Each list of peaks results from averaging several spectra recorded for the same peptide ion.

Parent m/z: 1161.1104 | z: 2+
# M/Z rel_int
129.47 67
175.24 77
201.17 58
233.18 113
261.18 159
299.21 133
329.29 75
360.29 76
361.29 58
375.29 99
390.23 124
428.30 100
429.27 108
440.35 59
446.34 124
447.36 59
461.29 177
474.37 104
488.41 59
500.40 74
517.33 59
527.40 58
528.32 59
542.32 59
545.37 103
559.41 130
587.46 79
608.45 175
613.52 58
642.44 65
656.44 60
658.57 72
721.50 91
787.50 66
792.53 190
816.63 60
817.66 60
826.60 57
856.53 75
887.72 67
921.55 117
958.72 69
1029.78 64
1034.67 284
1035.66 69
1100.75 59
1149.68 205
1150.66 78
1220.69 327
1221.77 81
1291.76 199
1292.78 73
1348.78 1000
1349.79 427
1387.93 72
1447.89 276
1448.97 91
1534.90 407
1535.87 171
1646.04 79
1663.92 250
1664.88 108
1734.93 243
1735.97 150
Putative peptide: IFVGGLAESVGAADLEALFASAGR
Chance of being right: 99%
Also possible: -
PTMs: none
Calculated monoisotopic mass: 2320.2063 Da
Matched intensity: 77%
Cleavages seen: 19 of 23
Ion assignments: 175.24 -> y1; 390.23 -> y4; 461.29 -> y5; 608.45 -> y6; 721.50 -> y7; 792.53 -> y8; 921.55 -> y9; 1034.67 -> y10; 1149.68 -> y11; 1220.69 -> y12; 1291.76 -> y13; 1348.78 -> y14; 1447.89 -> y15; 1534.90 -> y16; 1663.92 -> y17; 1734.93 -> y18; 261.18 -> b2; 360.29 -> b3; 474.37 -> b5; 587.46 -> b6; 658.57 -> b7; 787.50 -> b8; 1646.04 -> y17-H2O; 856.53 -> b9-H2O; 233.18 -> a2; 446.34 -> a5; 559.41 -> a6; 1035.66 -> y10 13C; 1150.66 -> y11 13C; 1221.77 -> y12 13C; 1292.78 -> y13 13C; 1349.79 -> y14 13C; 1448.97 -> y15 13C; 1535.87 -> y16 13C; 1664.88 -> y17 13C; 1735.97 -> y18 13C

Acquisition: Sampled organism(s): Zea mays. The peptide ions were fragmented by HCD. MS2 resolution: low (0.5 m/z tolerance).